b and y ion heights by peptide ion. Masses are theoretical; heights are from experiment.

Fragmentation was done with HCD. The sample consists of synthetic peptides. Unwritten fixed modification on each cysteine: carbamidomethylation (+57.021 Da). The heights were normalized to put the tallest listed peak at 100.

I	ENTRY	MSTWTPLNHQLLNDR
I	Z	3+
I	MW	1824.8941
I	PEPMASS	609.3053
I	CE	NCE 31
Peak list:
{175.119, 12} y1; {219.080, 10} b2; {290.146, 1} y2; {320.127, 3} b3;
{404.189, 6} y3; {448.241, 6} y7^2+; {505.262, 12} y8^2+; {517.273, 10} y4;
{561.804, 5} y9^2+; {610.331, 100} y10^2+; {630.357, 14} y5; {660.855, 53} y11^2+;
{753.894, 15} y12^2+; {758.416, 13} y6; {804.418, 12} y13^2+; {847.934, 16} y14^2+;
{895.474, 14} y7; {1009.517, 12} y8; {1122.601, 4} y9; {1219.654, 23} y10;
{1320.702, 3} y11

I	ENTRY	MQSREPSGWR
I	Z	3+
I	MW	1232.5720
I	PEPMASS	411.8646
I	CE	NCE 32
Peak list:
{175.119, 24} y1; {260.106, 4} b2; {301.656, 5} y5^2+; {316.645, 1} b5^2+;
{361.198, 3} y2; {418.220, 12} y3; {444.228, 4} y7^2+; {487.744, 96} y8^2+;
{503.239, 2} b4; {505.252, 15} y4; {551.773, 100} y9^2+; {602.305, 38} y5;
{632.282, 3} b5; {731.347, 9} y6

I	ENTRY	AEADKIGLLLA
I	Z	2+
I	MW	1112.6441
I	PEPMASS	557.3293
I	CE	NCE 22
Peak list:
{201.087, 59} b2; {203.139, 52} y2; {272.124, 8} b3; {316.223, 9} y3;
{387.151, 6} b4; {399.721, 3} b8^2+; {429.307, 2} y4; {456.263, 49} b9^2+;
{457.289, 3} y9^2+; {486.329, 4} y5; {512.805, 65} b10^2+; {515.246, 6} b5;
{521.811, 3} y10^2+; {599.413, 4} y6; {628.330, 8} b6; {685.352, 2} b7;
{727.508, 4} y7; {798.436, 22} b8; {842.535, 10} y8; {911.520, 100} b9;
{913.572, 49} y9; {1024.604, 3} b10; {1042.614, 1} y10

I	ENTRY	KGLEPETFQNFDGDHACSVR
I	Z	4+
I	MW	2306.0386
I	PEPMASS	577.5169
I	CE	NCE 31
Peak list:
{175.119, 23} y1; {263.155, 2} b5^2+; {274.187, 4} y2; {299.208, 7} b3;
{327.676, 2} b6^2+; {361.219, 16} y3; {365.177, 32} y6^2+; {378.200, 9} b7^2+;
{388.501, 3} y10^3+; {422.690, 7} y7^2+; {428.250, 56} b4; {451.201, 74} y8^2+;
{508.714, 84} y9^2+; {518.225, 2} y13^3+; {521.250, 40} y4; {525.303, 14} b5;
{582.249, 79} y10^2+; {592.287, 52} y5; {596.273, 2} b16^3+; {627.272, 3} y16^3+;
{639.270, 96} y11^2+; {654.346, 63} b6; {703.299, 20} y12^2+; {729.346, 31} y6;
{755.393, 100} b7; {776.833, 7} y13^2+; {827.357, 7} y14^2+; {844.373, 7} y7;
{901.394, 32} y8; {902.462, 42} b8; {1016.421, 29} y9; {1017.437, 13} b18^2+;
{1030.520, 9} b9; {1144.563, 2} b10; {1163.490, 4} y10

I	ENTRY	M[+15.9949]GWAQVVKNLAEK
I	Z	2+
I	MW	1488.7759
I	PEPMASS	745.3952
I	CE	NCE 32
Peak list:
{147.113, 27} y1; {205.064, 22} b2; {276.155, 22} y2; {347.193, 24} y3;
{391.143, 100} b3; {460.277, 14} y4; {462.181, 23} b4; {550.327, 13} y10^2+;
{574.320, 30} y5; {590.239, 16} b5; {643.367, 16} y11^2+; {671.878, 17} y12^2+;
{689.308, 13} b6; {702.414, 49} y6; {788.376, 15} b7; {801.483, 81} y7;
{900.551, 53} y8; {1028.610, 41} y9; {1099.647, 82} y10; {1285.726, 5} y11